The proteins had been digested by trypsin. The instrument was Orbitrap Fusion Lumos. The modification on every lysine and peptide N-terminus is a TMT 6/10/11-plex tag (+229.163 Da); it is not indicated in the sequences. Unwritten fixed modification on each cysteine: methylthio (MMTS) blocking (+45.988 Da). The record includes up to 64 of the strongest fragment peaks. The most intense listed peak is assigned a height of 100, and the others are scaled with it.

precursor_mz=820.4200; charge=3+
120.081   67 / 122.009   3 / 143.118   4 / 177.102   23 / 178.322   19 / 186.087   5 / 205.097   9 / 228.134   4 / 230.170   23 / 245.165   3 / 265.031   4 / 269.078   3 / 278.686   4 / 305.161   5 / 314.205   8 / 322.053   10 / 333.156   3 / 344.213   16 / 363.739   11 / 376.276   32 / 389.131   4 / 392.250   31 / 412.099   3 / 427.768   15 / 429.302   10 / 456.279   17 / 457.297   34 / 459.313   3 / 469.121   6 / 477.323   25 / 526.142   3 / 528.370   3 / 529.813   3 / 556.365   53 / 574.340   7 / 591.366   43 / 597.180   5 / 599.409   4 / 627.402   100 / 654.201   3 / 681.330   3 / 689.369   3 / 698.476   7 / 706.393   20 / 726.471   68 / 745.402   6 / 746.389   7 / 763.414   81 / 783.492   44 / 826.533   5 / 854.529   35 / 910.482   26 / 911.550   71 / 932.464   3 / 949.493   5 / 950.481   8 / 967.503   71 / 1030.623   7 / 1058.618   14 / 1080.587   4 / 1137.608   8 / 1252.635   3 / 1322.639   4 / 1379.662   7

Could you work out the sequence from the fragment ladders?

Precursor record: m/z 820.4200 | charge 3+ | neutral mass 2458.238 Da.

For the y series, read from the C-terminus and start from water plus a proton (19.018):
y1 376.276: +357.258 = K(+229.16)
y2 477.323: +101.047 = T
y3 591.366: +114.043 = N
y4 706.393: +115.027 = D
y5 763.414: +57.021 = G
y6 910.482: +147.068 = F
y7 967.503: +57.021 = G
y8 1080.587: +113.084 = L/I
y9 1137.608: +57.021 = G
y10 1252.635: +115.027 = D
Taking the last y ion from MH+ leaves 1206.61 = residues left unassigned

b ions, from the N-terminus, starting at a proton (1.007):
b1 344.213: +343.206 = N with the terminal +229.16
b2 457.297: +113.084 = L/I
b3 556.365: +99.068 = V
b4 627.402: +71.037 = A
b5 726.471: +99.069 = V
b6 783.492: +57.021 = G
b7 854.529: +71.037 = A
b8 911.550: +57.021 = G
b9 1058.618: +147.068 = F
b11 1322.639: +264.021 = maybe C(+45.99) + D; order not shown
b12 1379.662: +57.023 = G

The complement of y 1252.635 lies 149.00 from b 1058.618: C(+45.99)

We match the spectrum to NIVAVGAGFCDGLGFGDNTK, calculated mass 2458.239 Da. The ladders do not distinguish L from I.

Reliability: 99%
Peak annotations: 120.081 is Imm-F, 177.102 is int(GF-28), 186.087 is int(GAG), 205.097 is int(GF), 228.134 is int(AVG), 230.170 is intact tag, 265.031 is int(CD), 322.053 is int(CDG), 333.156 is int(GAGF), 344.213 is b1, 376.276 is y1, 412.099 is int(FCD), 429.302 is a2, 457.297 is b2, 459.313 is y2-18, 469.121 is int(GFCD), 477.323 is y2, 528.370 is a3, 556.365 is b3, 574.340 is y3-17, 591.366 is y3, 599.409 is a4, 627.402 is b4, 689.369 is y4-17, 698.476 is a5, 706.393 is y4, 726.471 is b5, 745.402 is y5-18, 746.389 is y5-17, 763.414 is y5, 783.492 is b6, 826.533 is a7, 854.529 is b7, 910.482 is y6, 911.550 is b8, 949.493 is y7-18, 950.481 is y7-17, 967.503 is y7, 1030.623 is a9, 1058.618 is b9, 1080.587 is y8, 1137.608 is y9, 1252.635 is y10, 1322.639 is b11, 1379.662 is b12